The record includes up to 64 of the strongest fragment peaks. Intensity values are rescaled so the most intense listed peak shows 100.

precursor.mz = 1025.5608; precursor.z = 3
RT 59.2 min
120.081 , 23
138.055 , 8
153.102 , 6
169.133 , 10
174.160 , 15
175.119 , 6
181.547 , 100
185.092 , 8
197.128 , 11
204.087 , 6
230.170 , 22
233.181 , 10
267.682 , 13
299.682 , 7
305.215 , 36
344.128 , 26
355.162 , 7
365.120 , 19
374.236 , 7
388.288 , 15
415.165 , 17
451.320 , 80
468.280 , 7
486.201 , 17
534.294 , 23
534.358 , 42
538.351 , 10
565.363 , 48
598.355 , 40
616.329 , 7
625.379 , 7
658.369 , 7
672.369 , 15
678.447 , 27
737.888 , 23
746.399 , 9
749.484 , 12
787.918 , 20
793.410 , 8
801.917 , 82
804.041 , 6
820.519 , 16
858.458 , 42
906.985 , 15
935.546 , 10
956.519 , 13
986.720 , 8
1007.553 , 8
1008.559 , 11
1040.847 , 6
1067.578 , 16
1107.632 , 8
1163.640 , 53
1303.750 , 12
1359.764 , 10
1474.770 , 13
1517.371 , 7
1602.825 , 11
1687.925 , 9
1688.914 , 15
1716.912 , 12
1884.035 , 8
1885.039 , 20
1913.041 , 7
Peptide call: [+304.2071]-YTQRVDYIMQLPVPMDAALNK[+304.2071] [almost certain, 99%]
Modified residues: a TMTpro tag on the N-terminus and a TMTpro tag on K21
Calculated mass: 3073.6590 Da
Error: +0.5 ppm
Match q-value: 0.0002
Protein match: Ubiquitin carboxyl-terminal hydrolase 5 (Usp5, P56399)
Neutral mass: 3073.661 Da
Labelled peaks:
169.133  internal PV-CO
197.128  internal PV
305.215  intact tag
344.128  internal PMD
415.165  internal PMDA
451.320  y1+
468.280  b1+
486.201  internal PMDAA
534.294  b6++
565.363  y2+
672.369  b8++
678.447  y3+
737.888  b9++
749.484  y4+
793.410  b10-NH3++
801.917  b10++
820.519  y5+
858.458  b11++
906.985  b12++
935.546  y6+
956.519  b13++
1067.578  b6+
1163.640  y8+
1359.764  y10+
1474.770  b9+
1602.825  b10+

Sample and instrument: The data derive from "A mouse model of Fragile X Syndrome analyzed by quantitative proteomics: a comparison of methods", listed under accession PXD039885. Species of origin: Mus musculus. Recorded for this sample: material: cerebellum; tmt mix: wild type and Fmr1 knockout. The digest was prepared with trypsin. Instrument and fragmentation method: Orbitrap Eclipse, HCD.